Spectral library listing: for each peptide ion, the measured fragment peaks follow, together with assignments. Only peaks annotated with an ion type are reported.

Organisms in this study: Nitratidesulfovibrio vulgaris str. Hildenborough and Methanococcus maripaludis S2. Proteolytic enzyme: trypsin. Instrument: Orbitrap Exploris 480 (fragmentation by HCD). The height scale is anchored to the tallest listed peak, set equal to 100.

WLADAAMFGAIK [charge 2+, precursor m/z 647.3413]
```
(104.053,3.4%) "M immonium"
(120.081,10.7%) "F immonium"
(129.103,12.7%) "y1-H2O"
(130.086,5.6%) "y1-NH3"
(147.113,8.5%) "y1"
(157.134,4.0%) "int. LA-CO"
(159.092,48.5%) "W immonium"
(185.130,3.2%) "int. LA"
(258.109,4.3%) "int. ADA"
(260.197,4.9%) "y2"
(272.177,100.0%) "a2"
(300.173,28.2%) "b2"
(329.144,3.3%) "int. ADAA"
(331.232,3.6%) "y3"
(371.207,5.1%) "b3"
(388.258,13.7%) "y4"
(407.175,2.7%) "int. AMFG"
(486.232,3.5%) "b4"
(535.328,15.5%) "y5"
(666.368,16.5%) "y6"
(737.406,19.0%) "y7"
(808.441,21.8%) "y8"
(923.468,28.8%) "y9"
(994.507,88.9%) "y10"
(1107.592,19.8%) "y11"
```
Match probability: 99%